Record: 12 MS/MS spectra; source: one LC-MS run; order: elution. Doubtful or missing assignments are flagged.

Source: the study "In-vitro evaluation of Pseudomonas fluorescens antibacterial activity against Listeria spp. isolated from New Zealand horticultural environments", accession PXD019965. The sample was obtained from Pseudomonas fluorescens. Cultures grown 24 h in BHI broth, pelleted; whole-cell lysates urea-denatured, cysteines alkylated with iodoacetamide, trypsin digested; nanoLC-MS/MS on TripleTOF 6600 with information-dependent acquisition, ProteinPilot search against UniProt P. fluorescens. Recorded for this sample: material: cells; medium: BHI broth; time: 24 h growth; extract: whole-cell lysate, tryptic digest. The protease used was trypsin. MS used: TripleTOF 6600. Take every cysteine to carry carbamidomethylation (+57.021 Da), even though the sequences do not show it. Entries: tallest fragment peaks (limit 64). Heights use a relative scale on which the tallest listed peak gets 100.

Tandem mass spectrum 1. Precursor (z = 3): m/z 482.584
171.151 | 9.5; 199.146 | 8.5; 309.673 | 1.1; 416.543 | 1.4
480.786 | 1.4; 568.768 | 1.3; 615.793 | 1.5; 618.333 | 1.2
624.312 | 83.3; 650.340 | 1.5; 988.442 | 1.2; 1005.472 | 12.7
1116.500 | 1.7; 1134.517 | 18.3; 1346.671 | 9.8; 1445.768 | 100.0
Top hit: VVLEGNTDERGTR, probability 0.90
Neutral mass: 1444.730 Da
Assigned peaks: 618.333 [y5+]; 309.673 [y5++]; 1005.472 [y9+]; 1134.517 [y10+]; 624.312 [y11++]; 1346.671 [y12+]; 199.146 [b2+]; 988.442 [y9-NH3+]; 1116.500 [y10-H2O+]; 615.793 [y11-NH3++]; 171.151 [a2+]

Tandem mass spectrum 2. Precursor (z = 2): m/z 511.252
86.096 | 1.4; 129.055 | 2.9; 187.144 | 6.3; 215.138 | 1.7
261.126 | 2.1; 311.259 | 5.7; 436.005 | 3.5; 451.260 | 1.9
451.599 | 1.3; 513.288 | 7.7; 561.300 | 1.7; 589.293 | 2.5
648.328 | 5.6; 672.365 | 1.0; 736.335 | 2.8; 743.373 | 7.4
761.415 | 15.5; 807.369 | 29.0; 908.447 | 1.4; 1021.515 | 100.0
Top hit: TIAM[+15.9949]EDGLR, probability 0.90
Taxon: Pseudomonas fluorescens | Neutral mass: 1020.489 Da
Assigned peaks: 589.293 [y5+]; 736.335 [y6+]; 807.369 [y7+]; 215.138 [b2+]; 743.373 [y7-CH4SO+]; 187.144 [a2+]; 86.096 [immonium L/I]

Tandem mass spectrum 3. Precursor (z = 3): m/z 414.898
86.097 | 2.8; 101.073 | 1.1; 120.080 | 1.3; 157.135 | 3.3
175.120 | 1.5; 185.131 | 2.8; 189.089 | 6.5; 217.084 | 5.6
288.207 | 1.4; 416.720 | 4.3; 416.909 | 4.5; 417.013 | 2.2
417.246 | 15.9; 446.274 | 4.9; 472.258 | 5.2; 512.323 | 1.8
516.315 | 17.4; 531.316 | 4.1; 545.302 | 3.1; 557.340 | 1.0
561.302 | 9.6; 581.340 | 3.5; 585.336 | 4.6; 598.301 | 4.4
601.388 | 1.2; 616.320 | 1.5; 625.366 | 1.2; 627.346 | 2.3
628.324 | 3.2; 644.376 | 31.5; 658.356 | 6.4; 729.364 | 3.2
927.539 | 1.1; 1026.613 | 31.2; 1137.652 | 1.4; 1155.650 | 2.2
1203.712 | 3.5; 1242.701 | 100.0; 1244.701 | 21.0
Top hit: LDRLSPGESLR, probability 0.90
Neutral mass: 1241.672 Da
Assigned peaks: 175.120 [y1+]; 288.207 [y2+]; 561.302 [y5+]; 658.356 [y6+]; 585.336 [b5+]; 557.340 [a5+]; 86.097 [immonium L/I]

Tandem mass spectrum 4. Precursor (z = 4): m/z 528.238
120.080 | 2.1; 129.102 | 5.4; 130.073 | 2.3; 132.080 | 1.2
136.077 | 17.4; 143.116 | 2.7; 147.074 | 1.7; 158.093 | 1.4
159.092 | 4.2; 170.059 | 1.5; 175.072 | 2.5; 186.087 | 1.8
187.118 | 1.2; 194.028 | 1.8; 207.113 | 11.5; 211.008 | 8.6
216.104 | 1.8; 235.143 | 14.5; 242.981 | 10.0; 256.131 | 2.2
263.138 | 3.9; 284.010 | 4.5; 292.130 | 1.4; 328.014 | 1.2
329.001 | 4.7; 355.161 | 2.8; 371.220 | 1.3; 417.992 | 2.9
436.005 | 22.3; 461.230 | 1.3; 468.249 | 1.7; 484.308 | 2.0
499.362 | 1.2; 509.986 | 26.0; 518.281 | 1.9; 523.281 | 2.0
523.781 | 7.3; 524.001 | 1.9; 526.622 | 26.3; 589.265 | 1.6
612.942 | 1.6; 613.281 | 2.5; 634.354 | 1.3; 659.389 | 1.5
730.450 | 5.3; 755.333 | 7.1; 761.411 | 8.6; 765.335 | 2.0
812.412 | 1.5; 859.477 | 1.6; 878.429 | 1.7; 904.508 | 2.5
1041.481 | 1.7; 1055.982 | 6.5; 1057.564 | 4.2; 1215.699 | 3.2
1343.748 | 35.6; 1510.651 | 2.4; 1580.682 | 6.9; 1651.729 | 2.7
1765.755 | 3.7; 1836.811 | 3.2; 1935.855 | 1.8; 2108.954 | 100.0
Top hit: SSVANAADTDHYICSFSHK, probability 0.90
Neutral mass: 2108.923 Da
Assigned peaks: 518.281 [y4+]; 765.335 [y6+]; 878.429 [y7+]; 1041.481 [y8+]; 755.333 [y12++]; 1580.682 [y13+]; 1651.729 [y14+]; 1765.755 [y15+]; 589.265 [y15+++]; 1836.811 [y16+]; 612.942 [y16+++]; 1935.855 [y17+]; 175.072 [b2+]; 129.102 [y1-H2O+]; 256.131 [b3-H2O+]; 147.074 [a2+]; 120.080 [immonium F]; 136.077 [immonium Y]; 613.281 [y16+++ isotope]

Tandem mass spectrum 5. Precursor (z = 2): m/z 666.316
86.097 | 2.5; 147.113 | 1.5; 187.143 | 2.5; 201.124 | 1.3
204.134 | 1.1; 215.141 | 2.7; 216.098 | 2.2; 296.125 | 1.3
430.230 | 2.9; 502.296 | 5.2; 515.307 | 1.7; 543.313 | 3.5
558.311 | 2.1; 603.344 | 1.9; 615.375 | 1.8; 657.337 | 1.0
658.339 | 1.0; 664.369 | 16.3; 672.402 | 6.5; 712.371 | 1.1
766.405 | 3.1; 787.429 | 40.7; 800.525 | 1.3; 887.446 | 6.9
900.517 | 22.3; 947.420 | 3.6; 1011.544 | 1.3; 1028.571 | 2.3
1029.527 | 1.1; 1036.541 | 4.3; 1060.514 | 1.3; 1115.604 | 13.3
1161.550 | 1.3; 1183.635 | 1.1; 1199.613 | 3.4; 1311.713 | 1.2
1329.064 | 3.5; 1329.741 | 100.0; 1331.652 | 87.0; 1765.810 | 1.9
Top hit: [-17.0265]-QFSGYYKEAAGK, probability 0.90
Taxon: Pseudomonas fluorescens | Neutral mass: 1330.617 Da
Assigned peaks: 147.113 [y1+]; 204.134 [y2+]; 603.344 [y6+]; 766.405 [y7+]

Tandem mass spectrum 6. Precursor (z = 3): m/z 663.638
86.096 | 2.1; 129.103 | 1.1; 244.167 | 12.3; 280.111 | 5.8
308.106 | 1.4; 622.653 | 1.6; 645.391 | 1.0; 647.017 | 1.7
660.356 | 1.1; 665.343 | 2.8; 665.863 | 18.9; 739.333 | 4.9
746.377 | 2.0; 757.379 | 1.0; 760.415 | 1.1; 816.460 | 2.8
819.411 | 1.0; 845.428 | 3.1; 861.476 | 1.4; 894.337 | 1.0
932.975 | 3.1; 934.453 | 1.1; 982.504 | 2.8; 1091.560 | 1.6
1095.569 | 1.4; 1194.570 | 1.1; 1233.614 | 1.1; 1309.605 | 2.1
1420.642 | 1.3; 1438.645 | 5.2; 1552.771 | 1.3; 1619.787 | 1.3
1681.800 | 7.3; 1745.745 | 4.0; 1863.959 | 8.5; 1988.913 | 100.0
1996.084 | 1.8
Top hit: CFEDENVIHVSNSVDPK, probability 0.90
Neutral mass: 1987.892 Da
Assigned peaks: 244.167 [y2+]; 746.377 [y7+]; 845.428 [y8+]; 982.504 [y9+]; 1095.569 [y10+]; 1552.771 [y14+]; 1681.800 [y15+]; 308.106 [b2+]; 894.337 [b7+]; 1745.745 [b15+]; 129.103 [y1-H2O+]; 280.111 [a2+]; 1988.913 [prec+]; 86.096 [immonium L/I]

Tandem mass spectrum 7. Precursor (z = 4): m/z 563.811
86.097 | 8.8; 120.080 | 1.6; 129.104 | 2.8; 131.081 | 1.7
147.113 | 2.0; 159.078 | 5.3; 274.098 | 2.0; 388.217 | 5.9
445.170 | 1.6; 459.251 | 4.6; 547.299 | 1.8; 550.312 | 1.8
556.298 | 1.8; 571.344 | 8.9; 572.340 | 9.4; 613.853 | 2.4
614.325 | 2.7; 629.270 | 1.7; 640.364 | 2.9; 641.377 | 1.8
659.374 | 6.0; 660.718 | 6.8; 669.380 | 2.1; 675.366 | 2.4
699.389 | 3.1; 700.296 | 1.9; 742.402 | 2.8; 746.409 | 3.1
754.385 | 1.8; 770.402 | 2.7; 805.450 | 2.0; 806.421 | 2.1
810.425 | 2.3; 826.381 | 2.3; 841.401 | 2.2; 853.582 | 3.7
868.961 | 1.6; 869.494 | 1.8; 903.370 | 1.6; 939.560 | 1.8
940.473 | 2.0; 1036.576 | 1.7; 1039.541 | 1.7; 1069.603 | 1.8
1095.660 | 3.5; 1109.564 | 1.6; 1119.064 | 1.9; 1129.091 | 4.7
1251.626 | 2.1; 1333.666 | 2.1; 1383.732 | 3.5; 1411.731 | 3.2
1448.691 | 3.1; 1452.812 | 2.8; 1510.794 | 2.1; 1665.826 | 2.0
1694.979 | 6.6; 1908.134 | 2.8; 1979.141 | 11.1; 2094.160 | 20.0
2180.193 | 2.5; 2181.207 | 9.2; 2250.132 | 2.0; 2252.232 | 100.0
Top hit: ASDAGIKVVNIDNRLDPDVLK, probability 0.99
Neutral mass: 2251.215 Da
Assigned peaks: 147.113 [y1+]; 571.344 [y5+]; 1069.603 [y9+]; 1411.731 [y12+]; 1510.794 [y13+]; 805.450 [y14++]; 869.494 [y15++]; 1979.141 [y18+]; 2094.160 [y19+]; 2181.207 [y20+]; 159.078 [b2+]; 274.098 [b3+]; 742.402 [b8+]; 129.104 [y1-H2O+]; 640.364 [y11-H2O++]; 131.081 [a2+]; 2252.232 [prec+]; 86.097 [immonium L/I]
Further peaks fit a co-eluting peptide: ACAHLLKELPDFNSSLAPSGK [z=4] - 388.217 [y4+]; 572.340 [y6+]; 659.374 [y7+]; 746.409 [y8+]

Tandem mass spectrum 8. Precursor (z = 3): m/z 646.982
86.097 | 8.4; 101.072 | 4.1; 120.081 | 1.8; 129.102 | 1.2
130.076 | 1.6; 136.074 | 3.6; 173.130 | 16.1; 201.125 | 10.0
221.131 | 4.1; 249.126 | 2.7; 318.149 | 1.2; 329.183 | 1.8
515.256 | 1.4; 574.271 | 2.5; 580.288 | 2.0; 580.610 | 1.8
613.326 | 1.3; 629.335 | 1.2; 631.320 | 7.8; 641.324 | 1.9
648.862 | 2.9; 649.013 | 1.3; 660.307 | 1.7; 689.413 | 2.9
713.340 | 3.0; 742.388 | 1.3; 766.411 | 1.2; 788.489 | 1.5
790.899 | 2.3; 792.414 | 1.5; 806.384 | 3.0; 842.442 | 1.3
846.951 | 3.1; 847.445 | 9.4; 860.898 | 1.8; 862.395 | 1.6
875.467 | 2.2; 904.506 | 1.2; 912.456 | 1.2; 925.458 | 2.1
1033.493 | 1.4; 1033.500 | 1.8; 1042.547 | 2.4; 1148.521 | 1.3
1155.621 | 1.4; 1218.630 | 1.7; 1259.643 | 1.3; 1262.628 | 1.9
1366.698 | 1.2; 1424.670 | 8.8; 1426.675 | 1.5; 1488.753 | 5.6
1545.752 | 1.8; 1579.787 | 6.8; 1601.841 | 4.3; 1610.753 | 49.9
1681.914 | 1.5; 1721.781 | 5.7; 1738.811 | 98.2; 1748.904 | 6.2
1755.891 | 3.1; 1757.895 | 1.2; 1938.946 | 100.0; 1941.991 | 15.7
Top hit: TVQWYLDNLEWCRR, probability 0.99
Neutral mass: 1937.924 Da
Assigned peaks: 806.384 [y5+]; 1033.500 [y7+]; 1148.521 [y8+]; 631.320 [y9++]; 1424.670 [y10+]; 1610.753 [y11+]; 1738.811 [y12+]; 201.125 [b2+]; 329.183 [b3+]; 515.256 [b4+]; 1262.628 [b10+]; 1721.781 [y12-NH3+]; 860.898 [y12-H2O++]; 660.307 [b5-H2O+]; 173.130 [a2+]; 86.097 [immonium L/I]; 101.072 [immonium Q]; 136.074 [immonium Y]

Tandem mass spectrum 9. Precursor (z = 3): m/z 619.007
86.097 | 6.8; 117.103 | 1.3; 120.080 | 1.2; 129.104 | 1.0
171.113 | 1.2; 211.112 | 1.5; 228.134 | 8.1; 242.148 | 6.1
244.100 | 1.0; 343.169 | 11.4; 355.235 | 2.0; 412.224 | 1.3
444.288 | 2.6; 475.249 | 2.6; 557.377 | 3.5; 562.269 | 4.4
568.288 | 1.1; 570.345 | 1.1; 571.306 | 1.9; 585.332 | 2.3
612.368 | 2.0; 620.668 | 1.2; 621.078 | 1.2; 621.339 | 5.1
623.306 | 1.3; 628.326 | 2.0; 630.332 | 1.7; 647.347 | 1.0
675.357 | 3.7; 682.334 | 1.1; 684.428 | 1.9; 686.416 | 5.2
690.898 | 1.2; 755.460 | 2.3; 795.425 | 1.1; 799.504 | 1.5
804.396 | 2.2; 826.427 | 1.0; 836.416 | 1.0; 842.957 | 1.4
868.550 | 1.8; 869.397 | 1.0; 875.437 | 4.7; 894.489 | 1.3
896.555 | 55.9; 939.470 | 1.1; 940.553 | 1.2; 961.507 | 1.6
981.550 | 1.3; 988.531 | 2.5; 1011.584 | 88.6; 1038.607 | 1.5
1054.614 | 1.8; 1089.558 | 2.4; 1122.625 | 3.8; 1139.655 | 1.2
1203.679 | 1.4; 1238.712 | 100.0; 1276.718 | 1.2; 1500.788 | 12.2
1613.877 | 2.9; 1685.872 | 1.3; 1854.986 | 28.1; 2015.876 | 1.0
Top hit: LQLPADKTLAELSGGWR, probability 0.90
Neutral mass: 1853.999 Da
Assigned peaks: 475.249 [y4+]; 562.269 [y5+]; 675.357 [y6+]; 804.396 [y7+]; 875.437 [y8+]; 988.531 [y9+]; 1089.558 [y10+]; 1500.788 [y14+]; 1613.877 [y15+]; 242.148 [b2+]; 355.235 [b3+]; 690.898 [b13++]; 1276.718 [b12-NH3+]; 86.097 [immonium L/I]

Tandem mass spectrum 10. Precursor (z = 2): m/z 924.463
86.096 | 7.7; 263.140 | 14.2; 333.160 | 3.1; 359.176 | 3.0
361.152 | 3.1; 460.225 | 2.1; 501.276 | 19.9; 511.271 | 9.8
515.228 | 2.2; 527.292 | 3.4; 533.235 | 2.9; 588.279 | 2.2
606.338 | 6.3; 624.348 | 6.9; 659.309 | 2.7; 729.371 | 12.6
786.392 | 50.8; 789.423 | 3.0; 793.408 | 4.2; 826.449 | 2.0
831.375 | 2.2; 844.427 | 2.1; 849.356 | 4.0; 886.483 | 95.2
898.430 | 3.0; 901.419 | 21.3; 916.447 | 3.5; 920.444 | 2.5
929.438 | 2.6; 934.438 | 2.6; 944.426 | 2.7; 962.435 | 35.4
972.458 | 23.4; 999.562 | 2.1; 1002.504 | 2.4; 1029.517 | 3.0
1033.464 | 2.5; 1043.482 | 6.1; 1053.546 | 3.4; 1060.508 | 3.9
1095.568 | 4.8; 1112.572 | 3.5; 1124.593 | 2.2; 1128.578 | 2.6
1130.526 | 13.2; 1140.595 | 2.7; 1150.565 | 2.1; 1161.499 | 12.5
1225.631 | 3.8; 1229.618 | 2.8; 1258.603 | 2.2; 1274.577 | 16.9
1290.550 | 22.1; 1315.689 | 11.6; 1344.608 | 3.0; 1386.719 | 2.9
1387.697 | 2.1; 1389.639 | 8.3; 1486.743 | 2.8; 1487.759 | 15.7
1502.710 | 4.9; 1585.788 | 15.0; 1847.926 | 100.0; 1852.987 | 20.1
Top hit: M[+15.9949]GGVTAGMQLPPGMKLPF, probability 0.90
Taxon: Pseudomonas fluorescens | Neutral mass: 1846.911 Da
Assigned peaks: 263.140 [y2+]; 789.423 [y7+]; 886.483 [y8+]; 999.562 [y9+]; 1315.689 [y12+]; 1386.719 [y13+]; 1487.759 [y14+]; 361.152 [b4+]; 533.235 [b6+]; 849.356 [b9+]; 962.435 [b10+]; 1344.608 [b14+]; 1585.788 [b16+]; 793.408 [b16++]; 515.228 [b6-H2O+]; 944.426 [b10-H2O+]; 333.160 [a4+]; 511.271 [int. PPGMK]; 624.348 [int. PPGMKL]; 86.096 [immonium L/I]

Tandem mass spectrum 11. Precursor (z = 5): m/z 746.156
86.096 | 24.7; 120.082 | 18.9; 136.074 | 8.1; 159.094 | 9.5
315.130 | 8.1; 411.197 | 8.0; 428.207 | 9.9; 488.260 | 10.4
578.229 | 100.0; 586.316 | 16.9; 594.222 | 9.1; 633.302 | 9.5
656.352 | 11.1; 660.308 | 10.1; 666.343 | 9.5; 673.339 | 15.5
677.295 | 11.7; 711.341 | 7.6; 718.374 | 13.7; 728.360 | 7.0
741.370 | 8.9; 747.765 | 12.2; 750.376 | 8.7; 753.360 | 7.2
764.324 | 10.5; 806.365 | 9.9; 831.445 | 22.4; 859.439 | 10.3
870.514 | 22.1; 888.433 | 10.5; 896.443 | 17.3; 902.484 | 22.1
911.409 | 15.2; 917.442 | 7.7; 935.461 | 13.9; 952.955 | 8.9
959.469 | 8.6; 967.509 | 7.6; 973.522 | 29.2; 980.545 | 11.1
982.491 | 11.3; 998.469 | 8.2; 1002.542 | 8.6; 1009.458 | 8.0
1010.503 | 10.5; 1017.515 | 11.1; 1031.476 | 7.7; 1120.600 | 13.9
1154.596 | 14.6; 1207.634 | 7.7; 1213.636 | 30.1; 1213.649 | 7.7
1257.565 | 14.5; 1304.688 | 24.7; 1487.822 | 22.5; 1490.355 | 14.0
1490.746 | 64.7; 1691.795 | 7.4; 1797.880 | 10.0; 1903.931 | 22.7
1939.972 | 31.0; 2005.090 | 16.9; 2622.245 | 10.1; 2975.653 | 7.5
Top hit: DAQLLDTLEGEKKDPFM[+15.9949]LHYNFPPFSVGECGR, probability 0.60; else other, probability 0.40
Neutral mass: 3725.744 Da
Assigned peaks: 578.229 [y5+]; 677.295 [y6+]; 764.324 [y7+]; 911.409 [y8+]; 315.130 [b3+]; 428.207 [b4+]; 2622.245 [b22+]; 1797.880 [y31-NH3++]; 982.491 [b9-NH3+]; 86.096 [immonium L/I]; 120.082 [immonium F]; 136.074 [immonium Y]

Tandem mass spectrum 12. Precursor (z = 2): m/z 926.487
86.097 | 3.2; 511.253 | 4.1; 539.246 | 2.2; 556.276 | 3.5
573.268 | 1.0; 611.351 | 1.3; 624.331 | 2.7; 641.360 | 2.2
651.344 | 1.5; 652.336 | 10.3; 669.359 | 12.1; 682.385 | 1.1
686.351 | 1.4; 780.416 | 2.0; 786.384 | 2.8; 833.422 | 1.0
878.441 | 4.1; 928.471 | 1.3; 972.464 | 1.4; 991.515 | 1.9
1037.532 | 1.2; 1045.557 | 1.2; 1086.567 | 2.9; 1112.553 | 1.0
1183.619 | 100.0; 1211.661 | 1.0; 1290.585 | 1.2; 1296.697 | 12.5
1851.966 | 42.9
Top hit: VGDGNLLPGFEAALFGFK, probability 0.85; else other, probability 0.15
Neutral mass: 1850.959 Da
Assigned peaks: 611.351 [y5+]; 682.385 [y6+]; 1086.567 [y10+]; 1183.619 [y11+]; 1296.697 [y12+]; 556.276 [b6+]; 669.359 [b7+]; 539.246 [b6-NH3+]; 651.344 [b7-H2O+]; 652.336 [b7-NH3+]; 641.360 [a7+]; 1851.966 [prec+]; 573.268 [int. PGFEAA]; 86.097 [immonium L/I]